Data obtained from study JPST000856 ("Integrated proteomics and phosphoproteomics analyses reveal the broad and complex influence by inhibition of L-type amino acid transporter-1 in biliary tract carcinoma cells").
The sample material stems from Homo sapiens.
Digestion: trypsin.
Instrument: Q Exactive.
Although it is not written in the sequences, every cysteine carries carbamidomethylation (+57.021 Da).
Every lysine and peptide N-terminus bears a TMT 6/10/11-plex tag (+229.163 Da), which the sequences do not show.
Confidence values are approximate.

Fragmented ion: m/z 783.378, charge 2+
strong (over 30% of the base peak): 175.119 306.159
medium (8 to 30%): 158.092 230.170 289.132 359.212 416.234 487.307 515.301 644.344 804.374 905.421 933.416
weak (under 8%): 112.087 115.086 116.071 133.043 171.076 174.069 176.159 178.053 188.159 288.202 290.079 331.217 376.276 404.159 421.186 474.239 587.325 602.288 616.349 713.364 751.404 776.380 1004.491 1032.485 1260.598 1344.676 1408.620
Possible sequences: {"EGVECEVIN(deam)MR": 0.99}
Chemical formula: C61[13C]4H109N16[15N]O23S2 | Explained intensity: 84% | Protein match: Pyruvate dehydrogenase E1 component subunit beta, mitochondrial (PDHB, P11177) | Location: 259-269 | Taxon: Homo sapiens | Measured neutral mass: 1564.741 Da | Order not shown by the fragments: none
Marked peaks: 175.119 y1 | 306.159 y2 | 421.186 y3 | 359.212 b1 | 416.234 b2 | 515.301 b3 | 644.344 b4 | 804.374 b5 | 933.416 b6 | 1032.485 b7 | 1260.598 b9 | 158.092 y1-NH3 | 289.132 y2-NH3 | 404.159 y3-NH3 | 331.217 a1 | 487.307 a3 | 616.349 a4 | 776.380 a5 | 905.421 a6 | 1004.491 a7 | 290.079 internal EC | 112.087 Imm-R-NH3 | 133.043 Imm-C(cam) | 230.170 tag ion